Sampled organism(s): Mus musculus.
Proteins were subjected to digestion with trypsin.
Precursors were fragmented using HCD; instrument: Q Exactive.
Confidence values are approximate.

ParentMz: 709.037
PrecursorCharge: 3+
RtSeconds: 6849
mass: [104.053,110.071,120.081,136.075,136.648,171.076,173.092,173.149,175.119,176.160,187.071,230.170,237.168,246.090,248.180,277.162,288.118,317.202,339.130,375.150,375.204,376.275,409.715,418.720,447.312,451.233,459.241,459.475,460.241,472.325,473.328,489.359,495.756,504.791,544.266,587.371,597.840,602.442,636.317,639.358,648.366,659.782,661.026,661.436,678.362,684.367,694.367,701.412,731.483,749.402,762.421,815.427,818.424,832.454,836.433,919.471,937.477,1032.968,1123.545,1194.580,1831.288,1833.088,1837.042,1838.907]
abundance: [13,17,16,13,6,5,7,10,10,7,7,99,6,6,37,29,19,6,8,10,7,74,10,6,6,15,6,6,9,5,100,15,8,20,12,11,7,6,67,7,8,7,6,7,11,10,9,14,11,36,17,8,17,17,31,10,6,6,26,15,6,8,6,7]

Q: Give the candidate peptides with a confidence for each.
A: [TMT6plex]-SFGDLSTADAVMNNPK[TMT6plex] (confident)

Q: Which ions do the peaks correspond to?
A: immonium M (104.053), immonium F (120.081), int TA (173.092), int AD (187.071), cleaved tag (230.170), y2^2 (237.168), int MN (246.090), int TAD (288.118), b1 (317.202), int STAD (375.150), y1 (376.275), y2 (473.328), y3 (587.371), b4 (636.317), y4 (701.412), b5 (749.402), y5-17 (815.427), b6-18 (818.424), y5 (832.454), b6 (836.433), b7-18 (919.471), b7 (937.477), b9 (1123.545), b10 (1194.580)